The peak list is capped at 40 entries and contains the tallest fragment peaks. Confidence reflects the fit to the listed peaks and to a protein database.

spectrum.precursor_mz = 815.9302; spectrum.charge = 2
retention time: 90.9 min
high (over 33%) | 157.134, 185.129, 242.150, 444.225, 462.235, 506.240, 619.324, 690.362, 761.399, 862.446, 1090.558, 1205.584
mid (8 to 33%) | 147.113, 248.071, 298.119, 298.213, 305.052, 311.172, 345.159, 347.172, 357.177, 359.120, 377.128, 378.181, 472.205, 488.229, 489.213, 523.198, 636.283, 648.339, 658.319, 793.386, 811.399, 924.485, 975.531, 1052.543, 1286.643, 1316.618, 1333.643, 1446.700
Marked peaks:
147.11: y1
378.18: y3
506.24: y4
619.32: y5
690.36: y6
761.40: y7
862.45: y8
975.53: y9
1090.56: y10
1205.58: y11
1333.64: y12
185.13: b2
298.21: b3
488.23: y4-H2O
489.21: y4-NH3
1316.62: y12-NH3
658.32: y12-H2O++
157.13: a2
242.15: int. LQ
357.18: int. LQD
359.12: int. QDD
472.21: int. LQDD
Candidate: ALLQDDITAAIQC(cam)AK
Estimated probability: 99%
Mods: carbamidomethylation on C13
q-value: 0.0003
Observed mass: 1629.846 Da

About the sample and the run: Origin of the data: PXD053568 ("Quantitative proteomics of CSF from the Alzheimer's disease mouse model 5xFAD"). Taxon: Mus musculus. Sample conditions: material: cerebrospinal fluid. Proteins were proteolysed with trypsin. The spectra come from Q Exactive HF, and fragmentation was by HCD.